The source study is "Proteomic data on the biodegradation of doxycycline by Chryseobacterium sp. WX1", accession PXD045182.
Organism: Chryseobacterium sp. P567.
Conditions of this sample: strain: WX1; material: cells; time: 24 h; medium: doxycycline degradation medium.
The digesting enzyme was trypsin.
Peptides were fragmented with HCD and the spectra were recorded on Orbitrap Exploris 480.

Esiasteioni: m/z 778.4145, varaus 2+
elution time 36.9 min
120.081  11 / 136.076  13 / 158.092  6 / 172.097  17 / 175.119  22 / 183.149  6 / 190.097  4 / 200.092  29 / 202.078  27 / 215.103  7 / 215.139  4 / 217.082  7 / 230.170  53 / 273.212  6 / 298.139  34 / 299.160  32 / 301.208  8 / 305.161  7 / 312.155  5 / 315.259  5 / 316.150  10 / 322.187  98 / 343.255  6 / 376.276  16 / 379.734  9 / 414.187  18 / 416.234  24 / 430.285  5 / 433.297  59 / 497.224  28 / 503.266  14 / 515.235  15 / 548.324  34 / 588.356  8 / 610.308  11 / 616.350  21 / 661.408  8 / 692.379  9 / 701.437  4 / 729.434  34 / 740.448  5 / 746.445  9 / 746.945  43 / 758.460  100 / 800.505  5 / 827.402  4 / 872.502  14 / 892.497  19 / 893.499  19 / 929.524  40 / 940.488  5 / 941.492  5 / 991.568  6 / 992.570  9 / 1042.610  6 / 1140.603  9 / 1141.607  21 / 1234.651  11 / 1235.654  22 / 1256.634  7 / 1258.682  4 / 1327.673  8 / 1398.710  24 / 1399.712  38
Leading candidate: (+229.16)-ADSLLYVQDFR (0.90)
Mods: a TMT 6/10/11-plex tag on the N-terminus | Calculated mass: 1554.8245 Da | Precursor mass error: -6.5 ppm | Share of listed intensity explained: 39% | Backbone bonds with an ion: 9 of 10 | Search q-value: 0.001
Fragment assignments: 120.081 immonium F | 136.076 immonium Y | 158.092 y1-NH3 | 175.119 y1 | 230.170 whole tag | 273.212 a1 | 298.139 internal DSL-H2O | 301.208 b1 | 305.161 y2-NH3 | 316.150 internal DSL | 322.187 y2 | 416.234 b2 | 503.266 b3 | 588.356 a4 | 616.350 b4 | 701.437 a5 | 729.434 b5 | 827.402 y6 | 892.497 b6 | 893.499 b6 M+1 | 940.488 y7 | 941.492 y7 M+1 | 991.568 b7 | 1140.603 y9 | 1234.651 b9